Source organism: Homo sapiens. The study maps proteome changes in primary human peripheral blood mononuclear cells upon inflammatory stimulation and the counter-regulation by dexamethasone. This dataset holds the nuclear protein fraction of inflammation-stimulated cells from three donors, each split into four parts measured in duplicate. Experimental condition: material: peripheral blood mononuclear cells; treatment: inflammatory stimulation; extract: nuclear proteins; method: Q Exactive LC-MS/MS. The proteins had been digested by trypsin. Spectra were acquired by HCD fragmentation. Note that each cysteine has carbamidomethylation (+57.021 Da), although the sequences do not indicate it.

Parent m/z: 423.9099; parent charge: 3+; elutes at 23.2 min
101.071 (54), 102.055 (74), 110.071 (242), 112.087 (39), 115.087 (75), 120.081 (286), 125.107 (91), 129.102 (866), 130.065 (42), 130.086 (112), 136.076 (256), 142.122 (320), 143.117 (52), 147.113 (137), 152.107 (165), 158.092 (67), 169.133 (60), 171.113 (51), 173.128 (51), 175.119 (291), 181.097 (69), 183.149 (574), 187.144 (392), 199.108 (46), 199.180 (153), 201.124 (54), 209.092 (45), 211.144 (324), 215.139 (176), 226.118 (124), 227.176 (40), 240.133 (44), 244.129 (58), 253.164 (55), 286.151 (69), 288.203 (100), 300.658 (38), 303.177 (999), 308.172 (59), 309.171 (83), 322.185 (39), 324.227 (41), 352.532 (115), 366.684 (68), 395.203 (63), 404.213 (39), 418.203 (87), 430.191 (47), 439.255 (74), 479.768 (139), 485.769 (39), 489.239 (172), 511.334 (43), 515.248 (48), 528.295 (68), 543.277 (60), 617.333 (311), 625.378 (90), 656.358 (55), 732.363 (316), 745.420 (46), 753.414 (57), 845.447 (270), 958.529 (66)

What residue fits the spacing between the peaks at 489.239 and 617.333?
Between the peaks lies a gap of 128.094, matching lysine (K), for which the residue mass is 128.095.

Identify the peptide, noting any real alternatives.
LTPLLDKADQR
ID confidence: 0.99

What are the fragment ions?
175.119 [y1], 303.177 [y2], 418.203 [y3], 489.239 [y4], 617.333 [y5], 309.171 [y5 2+], 732.363 [y6], 366.684 [y6 2+], 845.447 [y7], 958.529 [y8], 479.768 [y8 2+], 528.295 [y9 2+], 352.532 [y9 3+], 215.139 [b2], 158.092 [y1-NH3], 286.151 [y2-NH3], 300.658 [y5-NH3 2+], 187.144 [a2], 324.227 [int(PLL)], 430.191 [int(DKAD)], 439.255 [int(PLLD)], 101.071 [imm Q], 112.087 [imm R-NH3]